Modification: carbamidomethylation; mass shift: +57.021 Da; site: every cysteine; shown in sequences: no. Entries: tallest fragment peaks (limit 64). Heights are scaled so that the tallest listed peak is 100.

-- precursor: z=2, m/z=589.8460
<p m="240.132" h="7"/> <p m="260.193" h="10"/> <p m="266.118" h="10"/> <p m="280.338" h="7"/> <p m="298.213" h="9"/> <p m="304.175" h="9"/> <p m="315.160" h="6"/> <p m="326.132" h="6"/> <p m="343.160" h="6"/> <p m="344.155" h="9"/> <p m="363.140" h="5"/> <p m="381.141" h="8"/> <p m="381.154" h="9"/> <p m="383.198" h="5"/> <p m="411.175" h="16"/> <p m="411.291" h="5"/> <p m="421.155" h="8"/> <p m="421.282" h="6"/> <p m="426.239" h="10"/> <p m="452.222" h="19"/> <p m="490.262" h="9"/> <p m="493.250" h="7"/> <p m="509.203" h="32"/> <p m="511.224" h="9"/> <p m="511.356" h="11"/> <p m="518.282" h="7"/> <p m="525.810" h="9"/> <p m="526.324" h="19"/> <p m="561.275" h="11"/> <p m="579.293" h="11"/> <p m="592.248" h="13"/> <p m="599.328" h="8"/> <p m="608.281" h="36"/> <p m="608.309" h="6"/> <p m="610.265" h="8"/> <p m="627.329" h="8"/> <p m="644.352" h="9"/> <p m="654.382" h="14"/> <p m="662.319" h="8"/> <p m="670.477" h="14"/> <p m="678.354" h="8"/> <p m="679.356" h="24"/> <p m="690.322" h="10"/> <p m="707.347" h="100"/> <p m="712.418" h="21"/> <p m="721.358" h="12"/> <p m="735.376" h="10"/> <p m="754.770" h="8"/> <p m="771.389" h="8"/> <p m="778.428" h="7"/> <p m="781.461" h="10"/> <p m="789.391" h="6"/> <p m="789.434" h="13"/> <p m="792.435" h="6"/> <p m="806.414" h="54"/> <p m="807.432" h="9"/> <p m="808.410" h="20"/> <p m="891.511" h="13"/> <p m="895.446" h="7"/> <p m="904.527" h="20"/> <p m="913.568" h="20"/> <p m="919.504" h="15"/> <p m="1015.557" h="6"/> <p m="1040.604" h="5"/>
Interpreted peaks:
| m/z | ion |
|---|---|
| 260.193 | y_2 +LK |
| 670.477 | y_6 |
| 913.568 | y_8 +DQ |
| 525.810 | y_9^2+ +H |
| 381.154 | b_4 |
| 509.203 | b_5 +Q |
| 608.281 | b_6 +V |
| 707.347 | b_7 +V |
| 806.414 | b_8 +V |
| 919.504 | b_9 +L |
| 363.140 | b_4-18 |
| 690.322 | b_7-17 |
| 789.391 | b_8-17 |
| 1015.557 | b_10-17 |
| 298.213 | internal VVV |
| 343.160 | internal DQV |
Assignment: AGHDQVVVLLK
Posterior probability: 99%
Chemical formula: C53H91N15O15
Calculated monoisotopic mass: 1177.6819 Da
Mass error: -3.8 ppm
Intensity explained: 41%
Bond coverage: 8 of 10
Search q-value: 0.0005
Source protein: Cytochrome b-245 chaperone 1 (Cybc1, Q3TYS2)
Residues: 95-105
Taxon: Mus musculus

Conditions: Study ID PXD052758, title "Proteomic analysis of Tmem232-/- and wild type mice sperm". Species sampled: Mus musculus. Sample details: material: sperm from caudal epididymis; time: 8 weeks old; multiplexed genotypes: Tmem232 knockout and wild type. The proteins underwent trypsin digestion. Mass spectrometer: timsTOF Pro. Fragment peaks have been charge-reduced to 1+ wherever their charge could be determined.